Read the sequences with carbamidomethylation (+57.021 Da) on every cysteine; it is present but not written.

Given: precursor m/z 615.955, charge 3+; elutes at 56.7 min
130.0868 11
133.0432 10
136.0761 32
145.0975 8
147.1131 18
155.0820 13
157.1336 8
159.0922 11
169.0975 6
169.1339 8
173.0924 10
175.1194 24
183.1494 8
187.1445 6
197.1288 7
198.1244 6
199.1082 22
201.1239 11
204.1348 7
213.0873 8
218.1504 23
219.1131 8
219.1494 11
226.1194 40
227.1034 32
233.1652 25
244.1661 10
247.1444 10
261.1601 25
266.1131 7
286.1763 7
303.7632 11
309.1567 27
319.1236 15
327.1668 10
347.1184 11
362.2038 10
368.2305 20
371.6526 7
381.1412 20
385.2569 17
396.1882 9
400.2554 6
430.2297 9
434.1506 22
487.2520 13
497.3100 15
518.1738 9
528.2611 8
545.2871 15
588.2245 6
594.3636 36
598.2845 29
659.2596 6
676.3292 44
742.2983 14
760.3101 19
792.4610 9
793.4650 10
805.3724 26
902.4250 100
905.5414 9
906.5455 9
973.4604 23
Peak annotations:
- 902.4250: y7
- 676.3292: y5
- 226.1194: internal PGA
- 805.3724: y6
- 175.1194: y1
- 973.4604: y8
- 434.1506: b3
- 368.2305: y3-NH3
- 760.3101: b7
- 385.2569: y3
- 545.2871: y4
- 319.1236: a2
- 742.2983: b7-H2O
- 347.1184: b2
- 159.0922: immonium W
- 327.1668: internal PGAT
- 133.0432: a1
- 518.1738: internal PEMC
- 528.2611: y4-NH3
- 286.1763: internal ATI
- 659.2596: b6
- 588.2245: b5
Interpretation: CWSPGATIAPEMCPIR
Posterior probability: 0.99
Monoisotopic mass: 1844.8372 Da
Bond coverage: 12 of 15
Residues the ladder does not order: C1-W2, P4-G5, P14-I15

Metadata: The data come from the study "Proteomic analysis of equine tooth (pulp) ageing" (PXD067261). Taxonomy: Equus caballus. Conditions of this sample: material: dental pulp of cheek tooth; extract: guanidine hydrochloride extract. Enzyme: trypsin. Mass spectrometer: Q Exactive HF.